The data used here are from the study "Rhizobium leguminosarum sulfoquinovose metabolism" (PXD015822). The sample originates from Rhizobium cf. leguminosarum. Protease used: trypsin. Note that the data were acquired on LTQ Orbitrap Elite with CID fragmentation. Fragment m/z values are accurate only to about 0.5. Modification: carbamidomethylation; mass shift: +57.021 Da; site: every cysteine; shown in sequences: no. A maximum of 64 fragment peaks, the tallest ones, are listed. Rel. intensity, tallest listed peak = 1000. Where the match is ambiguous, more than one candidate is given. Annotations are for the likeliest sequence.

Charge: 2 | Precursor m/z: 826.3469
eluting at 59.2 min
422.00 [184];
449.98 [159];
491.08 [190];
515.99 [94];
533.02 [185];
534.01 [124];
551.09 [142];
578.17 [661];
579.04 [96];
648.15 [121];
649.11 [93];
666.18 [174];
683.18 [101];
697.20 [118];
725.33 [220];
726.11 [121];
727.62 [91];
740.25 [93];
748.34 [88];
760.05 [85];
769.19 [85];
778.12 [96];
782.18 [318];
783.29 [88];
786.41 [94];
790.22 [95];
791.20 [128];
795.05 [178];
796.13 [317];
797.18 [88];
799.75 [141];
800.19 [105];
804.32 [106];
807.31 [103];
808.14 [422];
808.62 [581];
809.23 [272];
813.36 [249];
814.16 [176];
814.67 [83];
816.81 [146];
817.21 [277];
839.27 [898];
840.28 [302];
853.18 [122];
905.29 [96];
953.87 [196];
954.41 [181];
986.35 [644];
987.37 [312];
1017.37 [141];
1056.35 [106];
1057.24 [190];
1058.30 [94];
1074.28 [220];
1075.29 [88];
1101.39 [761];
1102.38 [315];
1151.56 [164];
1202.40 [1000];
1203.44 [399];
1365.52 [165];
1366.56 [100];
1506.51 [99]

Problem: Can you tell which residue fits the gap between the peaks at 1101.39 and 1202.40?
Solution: The step is 101.01; threonine (T) has residue mass 101.05 and matches it.

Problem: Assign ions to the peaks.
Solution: 491.08 y4 | 578.17 y5 | 725.33 y6 | 782.18 y7 | 839.27 y8 | 986.35 y9 | 1101.39 y10 | 1202.40 y11 | 1365.52 y12 | 683.18 y12 2+ | 740.25 y13 2+ | 449.98 b4 | 551.09 b5 | 666.18 b6 | 1074.28 b10 | 533.02 b5-H2O | 648.15 b6-H2O | 796.13 b7-NH3 | 853.18 b8-NH3 | 1056.35 b10-H2O | 1057.24 b10-NH3 | 422.00 a4 | 817.21 parent-H2O 2+ | 579.04 y5 isotope | 783.29 y7 isotope | 797.18 b7-NH3 isotope | 840.28 y8 isotope | 987.37 y9 isotope | 1058.30 b10-NH3 isotope | 1075.29 b10 isotope | 1102.38 y10 isotope | 1203.44 y11 isotope | 1366.56 y12 isotope

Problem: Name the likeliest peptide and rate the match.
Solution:
1. DGNYTDFGGFSTENK | 99%

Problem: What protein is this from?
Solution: Tetratricopeptide repeat protein (EHI47_16620, A0A444HYK4, Rhizobium leguminosarum), residues 771 to 785; the same sequence is also encoded elsewhere (other genes: 1).

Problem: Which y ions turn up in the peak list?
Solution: y4, y5, y6, y7, y8, y9, y10, y11, y12 and y13.

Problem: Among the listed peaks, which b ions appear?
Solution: b4, b5, b6 and b10.

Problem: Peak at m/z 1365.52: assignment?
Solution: The signal at m/z 1365.52 is annotated y12: the last 12 residues (YTDFGGFSTENK), charge 1+.